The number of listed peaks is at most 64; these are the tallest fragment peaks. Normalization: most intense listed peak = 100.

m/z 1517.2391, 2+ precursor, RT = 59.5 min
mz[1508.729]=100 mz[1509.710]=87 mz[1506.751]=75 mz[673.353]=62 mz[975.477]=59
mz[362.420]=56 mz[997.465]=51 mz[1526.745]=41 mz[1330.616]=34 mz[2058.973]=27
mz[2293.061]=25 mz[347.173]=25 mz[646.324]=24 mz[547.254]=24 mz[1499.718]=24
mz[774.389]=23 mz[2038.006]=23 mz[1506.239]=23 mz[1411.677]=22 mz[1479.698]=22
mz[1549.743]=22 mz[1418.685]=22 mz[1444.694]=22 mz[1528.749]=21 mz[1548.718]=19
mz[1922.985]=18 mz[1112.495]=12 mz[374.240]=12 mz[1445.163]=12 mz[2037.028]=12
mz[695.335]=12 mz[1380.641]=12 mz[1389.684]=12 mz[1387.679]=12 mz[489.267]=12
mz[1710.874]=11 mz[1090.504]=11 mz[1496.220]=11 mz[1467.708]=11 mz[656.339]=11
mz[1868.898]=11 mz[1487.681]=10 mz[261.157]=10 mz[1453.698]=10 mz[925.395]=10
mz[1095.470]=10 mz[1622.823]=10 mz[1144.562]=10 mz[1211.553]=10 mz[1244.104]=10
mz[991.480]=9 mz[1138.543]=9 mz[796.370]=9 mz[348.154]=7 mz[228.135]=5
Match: AQFAEVQEQLNQVHSLVDSNTPSDLNK plus a sodium ion in place of a proton (+21.982 Da), site not determined (confidence 0.90)
Protein: PH domain-containing protein DDB_G0275795 (DDB_G0275795, Q1ZXL0)
Organism: Dictyostelium discoideum
Ions assigned: {"int(VQ)": 228.135, "y2": 261.157, "b3": 347.173, "int(FAE)": 348.154, "y3": 374.240, "y4": 489.267, "b5": 547.254, "b6": 646.324, "y6": 673.353, "b7": 774.389, "y9": 975.477, "y10-NH3": 1095.470, "y10": 1112.495, "b10": 1144.562, "y11": 1211.553, "y22++": 1244.104, "b24++": 1330.616, "y13": 1411.677, "b13-H2O": 1467.708, "precursor-NH3++": 1508.729, "y14": 1548.718, "b14": 1622.823, "b18": 2058.973}

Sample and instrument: The sample under study is from Dictyostelium discoideum. Protease: trypsin. The peptide ions were fragmented by HCD; the mass spectrometer was Q Exactive.